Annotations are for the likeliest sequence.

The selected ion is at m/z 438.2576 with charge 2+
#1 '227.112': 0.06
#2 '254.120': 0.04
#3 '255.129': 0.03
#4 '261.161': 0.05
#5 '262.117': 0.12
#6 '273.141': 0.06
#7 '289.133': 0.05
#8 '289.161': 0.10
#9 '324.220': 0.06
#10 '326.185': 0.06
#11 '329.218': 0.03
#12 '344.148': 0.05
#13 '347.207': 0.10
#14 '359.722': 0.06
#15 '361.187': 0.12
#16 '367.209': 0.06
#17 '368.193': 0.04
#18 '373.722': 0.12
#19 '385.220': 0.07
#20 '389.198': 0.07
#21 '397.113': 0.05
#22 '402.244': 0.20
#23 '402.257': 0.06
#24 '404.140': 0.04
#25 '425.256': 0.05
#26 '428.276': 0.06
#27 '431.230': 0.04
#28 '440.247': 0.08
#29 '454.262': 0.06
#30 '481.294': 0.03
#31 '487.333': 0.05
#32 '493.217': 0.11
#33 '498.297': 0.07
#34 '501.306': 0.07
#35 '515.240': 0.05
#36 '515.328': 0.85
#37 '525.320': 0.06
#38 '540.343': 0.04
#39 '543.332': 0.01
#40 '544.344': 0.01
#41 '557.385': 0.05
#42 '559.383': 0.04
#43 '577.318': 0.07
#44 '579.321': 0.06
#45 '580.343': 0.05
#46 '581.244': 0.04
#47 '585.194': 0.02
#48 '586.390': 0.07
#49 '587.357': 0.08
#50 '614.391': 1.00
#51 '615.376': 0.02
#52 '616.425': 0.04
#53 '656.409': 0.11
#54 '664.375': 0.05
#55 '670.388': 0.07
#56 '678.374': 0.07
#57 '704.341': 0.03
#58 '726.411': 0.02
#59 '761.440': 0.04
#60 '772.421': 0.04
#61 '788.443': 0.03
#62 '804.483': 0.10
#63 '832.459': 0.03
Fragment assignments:
mz,ion
289.161,y2
402.244,y3
515.328,y4
614.391,y5
262.117,b2
361.187,b3
587.357,b5
385.220,y3-NH3
498.297,y4-NH3
Peptide: AW(kyn)VLLNR (good)
Modified residues: oxidation to kynurenine on W2
Formula: C40H66N12O10
Calculated monoisotopic mass: 874.5025 Da
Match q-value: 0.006
Protein match: TonB-dependent outer membrane receptor ChvT (chvT, A0A0H3CCA6)
Organism: Caulobacter vibrioides
Measured neutral mass: 874.501 Da
Residues the ladder does not order: A1-W2, N6-R7

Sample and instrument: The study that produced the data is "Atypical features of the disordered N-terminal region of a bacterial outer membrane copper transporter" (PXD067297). The specimen is from Caulobacter vibrioides NA1000. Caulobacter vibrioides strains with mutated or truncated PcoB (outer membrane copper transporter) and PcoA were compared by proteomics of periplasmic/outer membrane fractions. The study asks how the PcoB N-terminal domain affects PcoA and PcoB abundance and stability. The sample: strain: NA1000; medium: PYE. The enzyme used for digestion was trypsin. Acquisition instrument: timsTOF Pro.